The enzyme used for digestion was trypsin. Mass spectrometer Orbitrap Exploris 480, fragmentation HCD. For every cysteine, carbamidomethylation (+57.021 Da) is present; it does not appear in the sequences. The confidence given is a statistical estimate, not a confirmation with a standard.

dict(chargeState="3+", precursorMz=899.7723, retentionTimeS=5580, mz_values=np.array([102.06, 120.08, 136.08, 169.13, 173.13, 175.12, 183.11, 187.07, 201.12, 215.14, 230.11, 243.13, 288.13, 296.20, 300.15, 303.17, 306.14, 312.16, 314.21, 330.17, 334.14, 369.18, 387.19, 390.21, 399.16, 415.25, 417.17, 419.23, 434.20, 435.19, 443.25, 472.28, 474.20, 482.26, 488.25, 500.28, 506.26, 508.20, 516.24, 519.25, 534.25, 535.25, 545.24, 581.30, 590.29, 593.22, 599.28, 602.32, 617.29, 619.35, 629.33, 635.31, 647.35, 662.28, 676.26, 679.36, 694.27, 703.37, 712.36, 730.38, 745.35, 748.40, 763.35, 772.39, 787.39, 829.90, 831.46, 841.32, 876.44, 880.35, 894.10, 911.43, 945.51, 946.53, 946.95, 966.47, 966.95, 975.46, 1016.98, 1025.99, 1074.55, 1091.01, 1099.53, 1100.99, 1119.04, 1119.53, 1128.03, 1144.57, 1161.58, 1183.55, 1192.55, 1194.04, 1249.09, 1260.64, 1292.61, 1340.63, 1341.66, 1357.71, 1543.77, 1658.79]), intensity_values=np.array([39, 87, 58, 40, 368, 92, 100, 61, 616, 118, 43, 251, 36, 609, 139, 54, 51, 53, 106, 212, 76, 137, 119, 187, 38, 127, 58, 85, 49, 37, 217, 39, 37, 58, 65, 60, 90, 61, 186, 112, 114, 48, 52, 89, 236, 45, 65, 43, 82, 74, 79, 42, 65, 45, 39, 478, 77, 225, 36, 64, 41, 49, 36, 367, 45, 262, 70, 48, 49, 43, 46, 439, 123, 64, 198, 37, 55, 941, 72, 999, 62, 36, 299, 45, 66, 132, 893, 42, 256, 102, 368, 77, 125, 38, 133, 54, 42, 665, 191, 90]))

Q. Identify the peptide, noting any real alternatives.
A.
* ISLEGFTGAYDGEPVSENKLAESQR (0.99)

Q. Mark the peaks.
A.
y19++	1025.99
y18++	975.46
y21++	1128.03
y12+	1357.71
b2+	201.12
b3-H2O+	296.20
y12++	679.36
y16++	911.43
a2+	173.13
y22++	1192.55
y14++	772.39
y20++	1099.53
y15++	829.90
y10+	1161.58
internal LE	243.13
y5+	590.29
y6+	703.37
b4+	443.25
internal SLE	330.17
y17++	946.95
y14+	1543.77
y3+	390.21
internal LEG	300.15
y24++	1292.61
y21-NH3++	1119.53
a4+	415.25
y23++	1249.09
y8+	945.51
internal SLEG	387.19
internal LE-CO	215.14
y4+	519.25
b3+	314.21
y22-H2O++	1183.55
b2-H2O+	183.11
y1+	175.12
y15+	1658.79
y10++	581.30
imm(F)	120.08
b6-H2O+	629.33
internal EGF	334.14
a6+	619.35
y19-H2O++	1016.98
y7+	831.46
b6+	647.35
b7-H2O+	730.38
y9+	1074.55
internal EG	187.07
b5+	500.28
b5-H2O+	482.26
imm(Y)	136.08
y18-NH3++	966.95
y2+	303.17
internal SLE-H2O	312.16
internal GFT	306.14
b9+	876.44
prec-NH3+++	894.10
b8-H2O+	787.39
internal TGA	230.11
a5+	472.28
imm(E)	102.06
y20-NH3++	1091.01
internal GFT-H2O	288.13

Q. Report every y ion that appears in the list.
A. y1, y2, y3, y4, y5, y6, y7, y8, y9, y10, y12, y14, y15, y16, y17, y18, y19, y20, y21, y22, y23 and y24.

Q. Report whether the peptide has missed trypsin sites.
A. Missed cleavages: 1; C-terminal to K19.

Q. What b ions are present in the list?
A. b2, b3, b4, b5, b6 and b9.

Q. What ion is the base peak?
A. Identity of m/z 1025.99: y19++ - the last 19 residues (TGAYDGEPVSENKLAESQR), charge 2+.